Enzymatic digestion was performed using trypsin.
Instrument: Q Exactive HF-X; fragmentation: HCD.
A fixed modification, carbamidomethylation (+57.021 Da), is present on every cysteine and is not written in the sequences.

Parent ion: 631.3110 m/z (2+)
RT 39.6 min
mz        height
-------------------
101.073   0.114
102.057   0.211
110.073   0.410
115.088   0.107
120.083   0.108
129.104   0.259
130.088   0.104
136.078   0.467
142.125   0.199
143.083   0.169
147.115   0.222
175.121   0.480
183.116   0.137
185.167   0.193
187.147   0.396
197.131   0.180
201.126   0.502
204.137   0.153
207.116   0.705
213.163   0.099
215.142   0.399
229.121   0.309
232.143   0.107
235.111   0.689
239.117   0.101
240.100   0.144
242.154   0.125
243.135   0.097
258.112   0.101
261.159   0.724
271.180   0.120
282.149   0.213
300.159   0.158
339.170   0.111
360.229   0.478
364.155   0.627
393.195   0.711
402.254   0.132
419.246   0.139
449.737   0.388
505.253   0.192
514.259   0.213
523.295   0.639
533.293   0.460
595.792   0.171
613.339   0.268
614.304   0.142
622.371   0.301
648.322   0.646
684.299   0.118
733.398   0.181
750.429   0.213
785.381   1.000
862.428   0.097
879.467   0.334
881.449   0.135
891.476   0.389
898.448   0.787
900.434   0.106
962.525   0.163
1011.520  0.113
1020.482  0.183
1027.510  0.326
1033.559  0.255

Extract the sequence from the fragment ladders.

Precursor m/z 631.3110, charge 2+, neutral mass 1260.607 Da.

y series, C-terminal residue first, counted from water plus a proton (19.018):
y1 175.121: +156.103 = R
y2 232.143: +57.022 = G
y4 402.254: +170.111 = possibly A + V, or G + L/I (order not shown)
y5 533.293: +131.039 = M
y6 648.322: +115.029 = D
y7 785.381: +137.059 = H
y9 1027.510: +242.129 = possibly E + L/I, or K + N (order not shown)
Remainder from the last y ion to MH+: 234.10 = possibly A + Y, or F + S, or H + P (order not shown)

The b series goes from the N-terminus, and its starting value is a proton (1.007):
b2 235.111: +234.104 = possibly A + Y, or F + S, or H + P (order not shown)
b3 364.155: +129.044 = E
b5 614.304: +250.149 = possibly H + L/I (order not shown)

b 364.155 plus y 785.381 differs from the neutral mass plus two protons by 113.09 = L/I

What the steps support is (234.104 Da)ELHDM(170.111 Da)GR; they leave the rest open. Read L as L or I.

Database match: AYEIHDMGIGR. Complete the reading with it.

- AY: calculated 234.100, observed 234.104
- GI: calculated 170.106, observed 170.111
Its calculated mass is 1260.592 Da, and the precursor gives 1260.607.

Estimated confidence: near certain
Fragment matches:
ion	m/z
Imm-E	102.06
Imm-H	110.07
Imm-Y	136.08
y1	175.12
a2	207.12
y2	232.14
b2	235.11
int. EI	243.14
b3	364.16
y7^2	393.20
y4	402.25
y8^2	449.74
y9-H2O^2	505.25
y9^2	514.26
y5	533.29
y10^2	595.79
b5	614.30
y6	648.32
y7	785.38
y8-NH3	881.45
y9	1027.51
Probably co-isolated: LTTTHTNEIEQVYVGGK, charge 3, m/z 630.67; its peaks: y1 147.12, y2 204.14, b2 215.14, y3 261.16, y4 360.23, y5 523.30, y7 750.43, y8 879.47, b9 1011.52